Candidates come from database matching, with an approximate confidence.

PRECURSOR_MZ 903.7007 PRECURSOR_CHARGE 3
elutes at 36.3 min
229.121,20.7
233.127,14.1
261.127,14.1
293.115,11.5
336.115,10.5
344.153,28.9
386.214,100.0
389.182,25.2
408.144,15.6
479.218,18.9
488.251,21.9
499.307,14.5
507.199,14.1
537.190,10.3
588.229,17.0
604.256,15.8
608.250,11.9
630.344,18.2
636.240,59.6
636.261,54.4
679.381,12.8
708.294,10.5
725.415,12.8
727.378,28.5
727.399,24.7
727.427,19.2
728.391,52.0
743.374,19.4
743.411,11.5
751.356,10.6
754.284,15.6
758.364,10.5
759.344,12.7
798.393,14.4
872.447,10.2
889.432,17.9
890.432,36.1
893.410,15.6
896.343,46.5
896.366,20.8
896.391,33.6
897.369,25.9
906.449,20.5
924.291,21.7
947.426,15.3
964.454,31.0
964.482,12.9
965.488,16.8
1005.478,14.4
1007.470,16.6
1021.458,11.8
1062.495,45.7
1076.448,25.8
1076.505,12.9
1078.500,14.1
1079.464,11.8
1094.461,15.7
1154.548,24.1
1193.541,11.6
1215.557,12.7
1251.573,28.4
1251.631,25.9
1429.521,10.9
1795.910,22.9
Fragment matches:
b2+ 229.12
y3+ 386.21
internal EDY 408.14
a4+ 479.22
y4+ 499.31
b4+ 507.20
internal PYPDD 588.23
y5+ 630.34
b5+ 636.26
y6+ 727.40
b7+ 896.37
y8+ 1005.48
y9+ 1062.50
ID: VEDYEPYPDDGM[Oxidation]GYGDYPMLPNR
Match confidence: probable, 90%
Modifications: oxidation on M12 | Backbone bonds with an ion: 10 of 22 | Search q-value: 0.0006 | Precursor neutral mass: 2708.080 Da

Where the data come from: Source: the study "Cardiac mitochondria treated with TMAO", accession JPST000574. Taxon: Mus musculus. The study asks whether trimethylamine N-oxide (TMAO), elevated when brown adipose tissue fails in heart failure, impairs cardiac mitochondria. Cardiac mitochondrial fractions from wild-type mice infused with TMAO or PBS were separated by SDS-PAGE; each lane was cut into 7 gel sections and each section digested and injected in duplicate. Cardiac mitochondrial fractions; SDS-PAGE lanes cut into 7 sections, in-gel trypsin digestion; nano-LC (ChromeXP C18 chip, trap and elute, 40 min gradient) coupled to TripleTOF 5600+ via nano-ESI, duplicate injections. Digestion of the proteins employed trypsin. Mass spectrometer used: TripleTOF 5600.